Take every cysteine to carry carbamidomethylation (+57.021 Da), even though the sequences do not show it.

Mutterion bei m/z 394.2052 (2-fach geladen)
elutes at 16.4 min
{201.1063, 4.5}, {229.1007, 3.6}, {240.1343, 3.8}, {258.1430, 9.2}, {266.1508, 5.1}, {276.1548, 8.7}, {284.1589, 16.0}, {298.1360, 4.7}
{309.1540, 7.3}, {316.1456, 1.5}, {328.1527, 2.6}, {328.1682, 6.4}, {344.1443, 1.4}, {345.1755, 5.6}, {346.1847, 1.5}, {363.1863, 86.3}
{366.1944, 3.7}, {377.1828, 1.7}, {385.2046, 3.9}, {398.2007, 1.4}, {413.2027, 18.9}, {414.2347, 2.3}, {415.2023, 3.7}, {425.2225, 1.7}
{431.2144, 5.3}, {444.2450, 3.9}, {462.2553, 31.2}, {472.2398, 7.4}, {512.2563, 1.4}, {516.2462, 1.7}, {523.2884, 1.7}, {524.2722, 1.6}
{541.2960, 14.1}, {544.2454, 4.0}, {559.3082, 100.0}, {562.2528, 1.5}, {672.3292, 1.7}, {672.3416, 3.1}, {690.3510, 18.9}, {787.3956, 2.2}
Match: PMPVSEK
P(correct): 99%
Theoretical neutral mass: 786.3946 Da
Cleavages seen: 5 of 6
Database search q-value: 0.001
Protein match: Transcription termination/antitermination protein NusG (nusG, A0A0H3CCY8)
Protein positions: 103-109
Ions assigned: 201.1063 is a2; 229.1007 is b2; 258.1430 is y2-H2O; 266.1508 is internal PVS-H2O; 276.1548 is y2; 284.1589 is internal PVS; 328.1682 is internal MPV; 345.1755 is y3-H2O; 363.1863 is y3; 385.2046 is precursor-H2O(2+); 413.2027 is internal PVSE; 415.2023 is internal MPVS; 425.2225 is b4; 444.2450 is y4-H2O; 462.2553 is y4; 512.2563 is b5; 541.2960 is y5-H2O; 559.3082 is y5; 672.3416 is y6-H2O; 690.3510 is y6

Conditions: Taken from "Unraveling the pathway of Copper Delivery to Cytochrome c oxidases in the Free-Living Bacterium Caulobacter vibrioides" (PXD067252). The sample comes from Caulobacter vibrioides NA1000. The protease here was trypsin. Instrument for these spectra: timsTOF Pro.